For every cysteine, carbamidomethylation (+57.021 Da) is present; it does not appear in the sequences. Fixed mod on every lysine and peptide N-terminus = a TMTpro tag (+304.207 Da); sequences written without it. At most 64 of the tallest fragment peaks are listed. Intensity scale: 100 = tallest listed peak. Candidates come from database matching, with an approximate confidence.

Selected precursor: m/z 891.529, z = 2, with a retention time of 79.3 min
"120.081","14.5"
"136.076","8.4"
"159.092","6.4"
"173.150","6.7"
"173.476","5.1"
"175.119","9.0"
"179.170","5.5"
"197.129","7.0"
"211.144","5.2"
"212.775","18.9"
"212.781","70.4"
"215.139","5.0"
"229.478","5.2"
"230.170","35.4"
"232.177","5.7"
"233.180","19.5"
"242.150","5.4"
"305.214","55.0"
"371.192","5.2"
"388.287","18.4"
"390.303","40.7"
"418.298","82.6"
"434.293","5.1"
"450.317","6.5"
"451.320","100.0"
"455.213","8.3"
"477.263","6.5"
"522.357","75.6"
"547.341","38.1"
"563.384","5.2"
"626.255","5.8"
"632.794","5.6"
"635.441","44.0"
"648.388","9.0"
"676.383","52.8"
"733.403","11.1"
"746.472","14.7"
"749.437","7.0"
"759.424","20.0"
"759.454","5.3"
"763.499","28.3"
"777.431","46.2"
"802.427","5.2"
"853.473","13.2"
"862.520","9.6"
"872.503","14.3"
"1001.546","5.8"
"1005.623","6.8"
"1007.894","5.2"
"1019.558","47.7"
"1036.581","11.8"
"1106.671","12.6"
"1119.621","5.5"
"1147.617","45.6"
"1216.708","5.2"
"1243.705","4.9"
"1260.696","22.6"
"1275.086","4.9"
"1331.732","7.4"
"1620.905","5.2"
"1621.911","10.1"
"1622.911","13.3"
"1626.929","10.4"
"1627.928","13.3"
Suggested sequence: LEETLEQLAK - low; alternatively LEETIEQLAK - low
Observed mass: 1781.043 Da
Ions assigned, assuming the first: 197.129 [TL-H2O internal]; 215.139 [TL internal]; 242.150 [QL internal]; 305.214 [intact tag]; 371.192 [LEQ internal]; 390.303 [a1]; 418.298 [b1]; 434.293 [y1-NH3]; 451.320 [y1]; 522.357 [y2]; 547.341 [b2]; 635.441 [y3]; 648.388 [a3]; 676.383 [b3]; 746.472 [y4-NH3]; 749.437 [a4]; 759.424 [b4-H2O]; 763.499 [y4]; 777.431 [b4]; 872.503 [b5-H2O]; 1001.546 [b6-H2O]; 1005.623 [y6]; 1019.558 [b6]; 1106.671 [y7]; 1119.621 [a7]; 1147.617 [b7]; 1260.696 [b8]; 1331.732 [b9]

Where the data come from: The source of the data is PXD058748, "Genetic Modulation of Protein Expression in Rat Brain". The sample material stems from Rattus norvegicus. The sample: material: whole brain. Digestion was done with trypsin. Data were collected with HCD fragmentation on Orbitrap Fusion.